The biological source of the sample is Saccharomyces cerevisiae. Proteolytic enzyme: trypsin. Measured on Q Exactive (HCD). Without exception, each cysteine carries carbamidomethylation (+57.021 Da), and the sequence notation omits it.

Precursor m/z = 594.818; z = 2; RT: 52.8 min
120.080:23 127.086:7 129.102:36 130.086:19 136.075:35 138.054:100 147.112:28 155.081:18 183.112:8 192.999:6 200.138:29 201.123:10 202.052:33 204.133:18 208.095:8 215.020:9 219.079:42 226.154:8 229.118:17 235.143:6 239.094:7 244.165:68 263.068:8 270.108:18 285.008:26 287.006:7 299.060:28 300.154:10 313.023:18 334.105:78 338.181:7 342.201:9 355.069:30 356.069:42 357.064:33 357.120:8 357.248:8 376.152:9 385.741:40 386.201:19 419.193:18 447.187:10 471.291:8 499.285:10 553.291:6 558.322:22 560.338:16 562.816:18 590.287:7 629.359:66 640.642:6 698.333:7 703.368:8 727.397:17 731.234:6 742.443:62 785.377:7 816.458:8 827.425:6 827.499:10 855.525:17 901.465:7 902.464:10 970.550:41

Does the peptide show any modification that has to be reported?
Yes. To report: oxidation on M2.

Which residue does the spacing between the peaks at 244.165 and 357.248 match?
gap=113.083; residue=leucine or isoleucine (L/I); residue mass=113.084

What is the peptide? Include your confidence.
  AM(ox)DLLASNLPK 99%

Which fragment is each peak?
[(334.105, "b3"), (244.165, "y2"), (629.359, "y6"), (742.443, "y7"), (219.079, "b2"), (970.550, "y9"), (129.102, "y1-H2O"), (147.112, "y1"), (558.322, "y5"), (130.086, "y1-NH3"), (386.201, "internal-LASN"), (270.108, "b3-CH4SO"), (155.081, "b2-CH4SO"), (419.193, "a4"), (562.816, "parent-CH4SO(2+)"), (855.525, "y8"), (447.187, "b4"), (376.152, "internal-M(ox)DL"), (342.201, "internal-DLL"), (471.291, "y4"), (226.154, "y2-H2O"), (357.248, "y3")]
Probably co-isolated: LDAALLQEASR/2 at m/z 593.83, with b2 229.118, b3 300.154, y5 590.287, y6 703.368, y7 816.458